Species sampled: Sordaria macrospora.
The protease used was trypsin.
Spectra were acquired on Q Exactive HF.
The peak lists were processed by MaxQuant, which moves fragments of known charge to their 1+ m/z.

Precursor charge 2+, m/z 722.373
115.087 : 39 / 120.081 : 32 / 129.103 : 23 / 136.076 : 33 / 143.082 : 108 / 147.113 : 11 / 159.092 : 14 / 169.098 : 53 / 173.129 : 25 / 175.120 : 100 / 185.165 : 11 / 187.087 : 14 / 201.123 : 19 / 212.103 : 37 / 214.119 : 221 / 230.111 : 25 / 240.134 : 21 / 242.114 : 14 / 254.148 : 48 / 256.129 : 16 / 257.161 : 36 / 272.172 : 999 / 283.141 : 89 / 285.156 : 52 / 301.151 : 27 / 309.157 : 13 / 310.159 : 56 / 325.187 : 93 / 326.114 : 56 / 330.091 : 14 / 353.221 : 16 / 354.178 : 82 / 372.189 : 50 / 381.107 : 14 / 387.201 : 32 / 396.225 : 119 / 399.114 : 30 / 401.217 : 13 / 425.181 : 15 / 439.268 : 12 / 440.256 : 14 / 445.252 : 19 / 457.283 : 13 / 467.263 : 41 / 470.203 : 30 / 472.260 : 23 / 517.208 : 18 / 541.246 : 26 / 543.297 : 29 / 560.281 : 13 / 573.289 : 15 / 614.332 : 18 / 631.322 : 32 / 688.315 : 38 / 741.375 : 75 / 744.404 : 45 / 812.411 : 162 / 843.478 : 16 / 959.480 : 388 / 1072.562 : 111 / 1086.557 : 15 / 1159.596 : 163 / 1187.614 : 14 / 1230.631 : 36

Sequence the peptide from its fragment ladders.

The precursor sits at m/z 722.373 with charge 2+, so the neutral mass is 1442.731 Da.

Starting from water plus a proton (19.018), the y series reads from the C-terminus:
y1 175.120: +156.102 = R
y2 272.172: +97.052 = P
y3 387.201: +115.029 = D
y4 741.375: +354.174 = K(+226.08)
y5 812.411: +71.036 = A
y6 959.480: +147.069 = F
y7 1072.562: +113.082 = L/I
y8 1159.596: +87.034 = S
y9 1230.631: +71.035 = A
Remainder from the last y ion to MH+: 213.11 = perhaps G + R, or N + V (order unknown)

b ladder, starting at 1.007 for a proton, read from the N-terminus:
b2 143.082: +142.075 = tentatively A + A
b3 214.119: +71.037 = A
b4 285.156: +71.037 = A
b5 372.189: +87.033 = S

From these steps alone: <142.075>AASLFAK[+226.0776]DPR. L stands for leucine or isoleucine, which have the same mass.

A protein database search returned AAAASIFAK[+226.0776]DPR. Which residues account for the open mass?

142.075 = AA (calculated 142.074)
Total: 1442.734 Da calculated, 1442.731 Da from the precursor.

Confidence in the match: probable, 90%
Assigned peaks:
- a2, 115.09
- imm F, 120.08
- b2, 143.08
- int SI-CO, 173.13
- y1, 175.12
- int SI, 201.12
- b3, 214.12
- a4, 257.16
- y2, 272.17
- b4, 285.16
- int AAAS, 301.15
- b5-H2O, 354.18
- b5, 372.19
- y3, 387.20
- b6-H2O, 467.26
- int AK[+226.0776]D, 541.25
- int FAK[+226.0776], 573.29
- b7-H2O, 614.33
- int FAK[+226.0776]D, 688.32
- y4, 741.38
- y5, 812.41
- y6, 959.48
- y7, 1072.56
- y8, 1159.60
- y9, 1230.63